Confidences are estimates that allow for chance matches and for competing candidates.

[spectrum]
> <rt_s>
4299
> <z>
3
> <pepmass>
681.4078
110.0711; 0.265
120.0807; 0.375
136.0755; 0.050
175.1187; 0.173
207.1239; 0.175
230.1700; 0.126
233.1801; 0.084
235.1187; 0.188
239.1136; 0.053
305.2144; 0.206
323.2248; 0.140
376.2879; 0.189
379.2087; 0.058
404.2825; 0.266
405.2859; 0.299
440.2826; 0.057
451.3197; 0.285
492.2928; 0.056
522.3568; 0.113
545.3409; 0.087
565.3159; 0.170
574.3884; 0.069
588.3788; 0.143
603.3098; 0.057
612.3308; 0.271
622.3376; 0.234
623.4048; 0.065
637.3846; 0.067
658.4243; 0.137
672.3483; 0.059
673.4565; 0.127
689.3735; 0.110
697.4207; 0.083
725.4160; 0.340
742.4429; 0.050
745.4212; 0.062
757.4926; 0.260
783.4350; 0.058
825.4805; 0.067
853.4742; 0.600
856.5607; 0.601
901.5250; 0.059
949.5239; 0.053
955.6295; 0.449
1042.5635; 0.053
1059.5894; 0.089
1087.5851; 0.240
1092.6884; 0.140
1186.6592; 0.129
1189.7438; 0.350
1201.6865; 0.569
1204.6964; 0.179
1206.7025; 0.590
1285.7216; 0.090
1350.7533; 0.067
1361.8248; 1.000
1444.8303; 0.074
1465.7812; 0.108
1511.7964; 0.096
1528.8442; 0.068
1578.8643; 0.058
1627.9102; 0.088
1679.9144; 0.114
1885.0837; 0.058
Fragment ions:
y1 +R 175.1187
y5 545.3409
y6 +L 658.4243
y7 +V 757.4926
y8 +V 856.5607
y9 +V 955.6295
y10 +H 1092.6884
y11 +P 1189.7438
b3 +[TMTpro]-YSG 612.3308
b4 +L 725.4160
b5 +Q 853.4742
b7 +PH 1087.5851
b8 +V 1186.6592
b9 +V 1285.7216
b13-H2O++ 825.4805
a1 440.2826
a4 697.4207
a7 1059.5894
immonium H 110.0711
immonium Y 136.0755
intact tag 305.2144
Hits:
  [TMTpro]-YSGLQPHVVVLVATVR - near certain
Elemental formula: C88[13C]7H157N23[15N]2O24 | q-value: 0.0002 | Neutral mass: 2041.202 Da | Order taken from the database: Y1-G3, V12-V15

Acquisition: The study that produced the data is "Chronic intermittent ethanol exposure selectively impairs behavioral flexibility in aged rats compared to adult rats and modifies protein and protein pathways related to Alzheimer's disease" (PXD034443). The sample comes from Rattus norvegicus. Digestion protease: trypsin. Instrument used: Q Exactive HF.